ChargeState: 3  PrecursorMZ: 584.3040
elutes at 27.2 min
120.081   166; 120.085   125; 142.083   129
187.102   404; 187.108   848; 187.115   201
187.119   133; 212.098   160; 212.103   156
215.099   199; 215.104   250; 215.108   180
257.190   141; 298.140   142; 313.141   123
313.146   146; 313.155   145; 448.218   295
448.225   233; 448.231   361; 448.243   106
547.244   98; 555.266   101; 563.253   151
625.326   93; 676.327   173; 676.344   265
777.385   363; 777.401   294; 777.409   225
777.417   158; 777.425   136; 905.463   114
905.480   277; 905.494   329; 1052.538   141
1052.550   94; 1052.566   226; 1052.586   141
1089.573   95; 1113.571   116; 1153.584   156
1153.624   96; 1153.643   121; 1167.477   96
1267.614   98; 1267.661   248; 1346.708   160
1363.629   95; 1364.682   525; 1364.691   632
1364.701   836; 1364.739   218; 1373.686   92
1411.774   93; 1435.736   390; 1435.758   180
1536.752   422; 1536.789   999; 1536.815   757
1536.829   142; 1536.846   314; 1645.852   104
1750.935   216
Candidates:
#1 DVTAPNTFKTLDSWR (confidence 0.99)
Mods: none | Formula: C78H119N21O25 | Share of listed intensity explained: 38% | Bonds covered: 11 of 14 | Measured neutral mass: 1749.890 Da | Residues the ladder does not order: D1-V2, S13-R15
Matched peaks: 1536.79 [y13] | 187.11 [a2] | 1364.69 [y11] | 1435.74 [y12] | 777.39 [y6] | 448.23 [y3] | 905.48 [y7] | 676.34 [y5] | 215.10 [b2] | 1267.66 [y10] | 120.08 [imm F] | 1346.71 [y11-18] | 1153.58 [y9] | 563.25 [y4] | 313.16 [int. PNT] | 298.14 [b3-18] | 1052.55 [y8] | 625.33 [y10-18^2+] | 1373.69 [b13-17]

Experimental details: Sample source (organism): Homo sapiens. Recorded for this sample: run type: fraction series; strain: IHW09100; material: HLA-homozygous B lymphoblastoid cells; medium: RPMI with 15% fetal bovine serum and sodium pyruvate; extract: HLA-DQ-bound peptides (SPVL3 antibody affinity eluate); fraction: RP-HPLC fraction 22. The peptides were analyzed without enzymatic digestion. The mass spectrometer was TripleTOF 5600.